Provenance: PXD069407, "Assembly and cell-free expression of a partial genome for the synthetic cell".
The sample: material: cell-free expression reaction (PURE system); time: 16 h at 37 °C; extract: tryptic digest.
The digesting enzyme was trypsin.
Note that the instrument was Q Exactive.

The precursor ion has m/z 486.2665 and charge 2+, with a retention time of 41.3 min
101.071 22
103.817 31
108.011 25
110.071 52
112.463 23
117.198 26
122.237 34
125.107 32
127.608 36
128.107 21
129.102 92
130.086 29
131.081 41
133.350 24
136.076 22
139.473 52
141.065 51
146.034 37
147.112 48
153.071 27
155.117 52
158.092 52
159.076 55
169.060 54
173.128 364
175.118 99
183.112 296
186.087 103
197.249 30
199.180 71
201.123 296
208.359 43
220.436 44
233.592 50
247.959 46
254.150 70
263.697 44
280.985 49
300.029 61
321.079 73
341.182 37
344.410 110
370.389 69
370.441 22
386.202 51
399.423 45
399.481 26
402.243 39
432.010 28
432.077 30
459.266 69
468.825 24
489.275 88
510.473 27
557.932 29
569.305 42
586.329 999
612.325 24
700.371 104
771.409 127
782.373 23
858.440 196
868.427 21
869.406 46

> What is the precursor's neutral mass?
First m/z − 1.00728, then × 2: 970.518 Da.

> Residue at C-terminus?
That is arginine (R).

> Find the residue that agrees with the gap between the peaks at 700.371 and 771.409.
The match is alanine (A): gap 71.038, residue mass 71.037.

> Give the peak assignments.
175.118 [y1] | 402.243 [y3] | 489.275 [y4] | 586.329 [y5] | 700.371 [y6] | 771.409 [y7] | 858.440 [y8] | 201.123 [b2] | 386.202 [b4] | 158.092 [y1-NH3] | 569.305 [y5-NH3] | 183.112 [b2-H2O] | 254.150 [b3-H2O] | 173.128 [a2] | 131.081 [internal SA-CO] | 141.065 [internal SA-H2O] | 159.076 [internal SA] | 186.087 [internal AN]

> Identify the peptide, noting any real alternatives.
LSANPSINR
Certainty: very high, 99%

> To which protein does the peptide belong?
Glycerol-3-phosphate acyltransferase (plsB, P58130, Escherichia coli), residues 717 to 725.